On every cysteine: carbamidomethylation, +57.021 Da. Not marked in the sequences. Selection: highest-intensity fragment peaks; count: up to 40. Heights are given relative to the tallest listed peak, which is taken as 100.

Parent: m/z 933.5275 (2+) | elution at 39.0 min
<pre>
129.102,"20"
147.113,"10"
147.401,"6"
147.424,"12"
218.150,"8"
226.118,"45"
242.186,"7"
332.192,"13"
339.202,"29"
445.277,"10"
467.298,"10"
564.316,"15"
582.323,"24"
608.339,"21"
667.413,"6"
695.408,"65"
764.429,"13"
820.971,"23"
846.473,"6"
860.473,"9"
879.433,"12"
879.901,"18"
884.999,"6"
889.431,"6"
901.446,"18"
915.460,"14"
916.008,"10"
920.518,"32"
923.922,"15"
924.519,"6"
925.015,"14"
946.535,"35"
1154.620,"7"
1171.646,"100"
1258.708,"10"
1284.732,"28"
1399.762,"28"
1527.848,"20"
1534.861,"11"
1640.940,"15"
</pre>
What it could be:
  PQIKDLPQPQIYLNAK - very strong, 99%
Mods: none
Calculated mass: 1865.0411 Da
Precursor mass error: -0.3 ppm
Explained intensity: 85%
Bonds covered: 12 of 15
Residues whose order the peaks leave open: P7-Q8, P9-I11
Explained peaks: y1-H2O at 129.102, y1 at 147.113, y2 at 218.150, b2 at 226.118, IK internal at 242.186, y3 at 332.192, b3 at 339.202, y4 at 445.277, b4 at 467.298, b5-H2O at 564.316, b5 at 582.323, y5 at 608.339, a6 at 667.413, b6 at 695.408, y13++ at 764.429, y14++ at 820.971, b15++ at 860.473, y15++ at 884.999, b8 at 920.518, precursor-H2O++ at 924.519, precursor-NH3++ at 925.015, y8 at 946.535, y10-NH3 at 1154.620, y10 at 1171.646, b11 at 1258.708, y11 at 1284.732, y12 at 1399.762, y13 at 1527.848, b13 at 1534.861, y14 at 1640.940

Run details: Sample details: run type: standard. Precursor fragmentation: HCD. No biological sample was used; the peptides were synthesised.